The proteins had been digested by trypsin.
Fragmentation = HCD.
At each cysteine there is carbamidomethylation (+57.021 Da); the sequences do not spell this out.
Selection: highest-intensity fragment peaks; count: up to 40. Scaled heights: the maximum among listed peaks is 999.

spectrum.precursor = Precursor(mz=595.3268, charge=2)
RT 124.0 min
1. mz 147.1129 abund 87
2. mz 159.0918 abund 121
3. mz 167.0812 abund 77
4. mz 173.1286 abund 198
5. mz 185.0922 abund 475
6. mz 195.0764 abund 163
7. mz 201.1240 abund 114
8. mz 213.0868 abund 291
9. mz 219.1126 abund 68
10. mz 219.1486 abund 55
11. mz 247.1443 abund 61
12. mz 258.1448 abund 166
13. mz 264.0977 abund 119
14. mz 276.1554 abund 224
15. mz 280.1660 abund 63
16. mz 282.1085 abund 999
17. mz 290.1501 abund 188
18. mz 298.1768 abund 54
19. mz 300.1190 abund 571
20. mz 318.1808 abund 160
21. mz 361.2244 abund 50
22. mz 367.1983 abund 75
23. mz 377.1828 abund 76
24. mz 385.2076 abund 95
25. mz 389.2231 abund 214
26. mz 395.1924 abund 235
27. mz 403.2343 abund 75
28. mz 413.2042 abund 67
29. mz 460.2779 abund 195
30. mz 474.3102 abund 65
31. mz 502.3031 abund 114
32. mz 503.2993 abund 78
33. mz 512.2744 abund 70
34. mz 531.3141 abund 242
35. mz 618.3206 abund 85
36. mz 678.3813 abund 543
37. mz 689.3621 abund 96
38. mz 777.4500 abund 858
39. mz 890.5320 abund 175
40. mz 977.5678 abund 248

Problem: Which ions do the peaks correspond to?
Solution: 147.11 (y1), 276.16 (y2), 460.28 (y4), 531.31 (y5), 678.38 (y6), 777.45 (y7), 890.53 (y8), 977.57 (y9), 213.09 (b2), 300.12 (b3), 413.20 (b4), 512.27 (b5), 258.14 (y2-H2O), 195.08 (b2-H2O), 282.11 (b3-H2O), 395.19 (b4-H2O), 185.09 (a2), 385.21 (a4), 173.13 (int. SI-CO), 201.12 (int. SI), 219.11 (int. FA), 219.15 (int. VF-CO), 247.14 (int. VF), 280.17 (int. PSI-H2O), 290.15 (int. FAA), 298.18 (int. PSI), 318.18 (int. VFA), 403.23 (int. FAAI)

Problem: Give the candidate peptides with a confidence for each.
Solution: DPSIVFAAIEK - firm